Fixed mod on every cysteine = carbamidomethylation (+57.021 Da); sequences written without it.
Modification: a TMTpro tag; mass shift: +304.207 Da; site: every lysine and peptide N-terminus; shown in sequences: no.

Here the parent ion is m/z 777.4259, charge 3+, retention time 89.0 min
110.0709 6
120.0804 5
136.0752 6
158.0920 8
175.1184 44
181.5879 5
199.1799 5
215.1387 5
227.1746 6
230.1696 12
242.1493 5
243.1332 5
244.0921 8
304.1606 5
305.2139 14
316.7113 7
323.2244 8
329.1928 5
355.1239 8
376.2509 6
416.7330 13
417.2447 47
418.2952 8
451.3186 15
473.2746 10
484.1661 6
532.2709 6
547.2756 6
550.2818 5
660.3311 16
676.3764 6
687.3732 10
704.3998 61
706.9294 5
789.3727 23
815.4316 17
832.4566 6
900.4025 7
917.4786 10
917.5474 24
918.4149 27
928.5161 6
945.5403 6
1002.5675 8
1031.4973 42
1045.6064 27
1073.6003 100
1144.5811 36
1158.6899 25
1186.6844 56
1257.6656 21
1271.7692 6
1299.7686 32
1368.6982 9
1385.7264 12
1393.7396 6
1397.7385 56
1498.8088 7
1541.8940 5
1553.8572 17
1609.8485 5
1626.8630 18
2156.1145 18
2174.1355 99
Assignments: 158.0920: y1-NH3, 175.1184: y1, 199.1799: internal LL-CO, 215.1387: internal IE-CO, 227.1746: internal LL, 242.1493: internal QL, 243.1332: internal IE, 244.0921: internal QD, 304.1606: y2, 305.2139: whole tag, 416.7330: b4(2+), 417.2447: y3, 473.2746: b5(2+), 532.2709: y4, 660.3311: y5, 687.3732: b3-NH3, 704.3998: b3, 706.9294: b9(2+), 789.3727: y6, 815.4316: b4-NH3, 832.4566: b4, 900.4025: y7-H2O, 917.5474: a5, 918.4149: y7, 928.5161: b5-NH3, 945.5403: b5, 1031.4973: y8, 1045.6064: a6, 1073.6003: b6, 1144.5811: y9, 1158.6899: a7, 1186.6844: b7, 1257.6656: y10, 1271.7692: a8, 1299.7686: b8, 1368.6982: y11-NH3, 1385.7264: y11, 1498.8088: y12, 1541.8940: b10, 1609.8485: y13-NH3, 1626.8630: y13
Peptide matches:
* RQDQLQLLIEEQDLER [0.99]
Mods: only the fixed ones | Theoretical neutral mass: 2329.2562 Da | Backbone bonds with an ion: 13 of 15 | Protein match: EH domain-binding protein 1-like protein 1 (Ehbp1l1, Q99MS7) | Organism: Mus musculus | Residues whose order the peaks leave open: R1-D3

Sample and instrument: Biological source: Mus musculus. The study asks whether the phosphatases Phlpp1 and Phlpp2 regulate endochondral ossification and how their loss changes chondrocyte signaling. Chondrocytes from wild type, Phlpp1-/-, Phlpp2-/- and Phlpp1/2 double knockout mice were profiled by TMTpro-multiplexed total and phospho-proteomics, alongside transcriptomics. Sample details: material: chondrocytes; extract: total protein (unenriched); fraction: 05. For digestion, trypsin was used. The mass spectrometer was Orbitrap Fusion Lumos.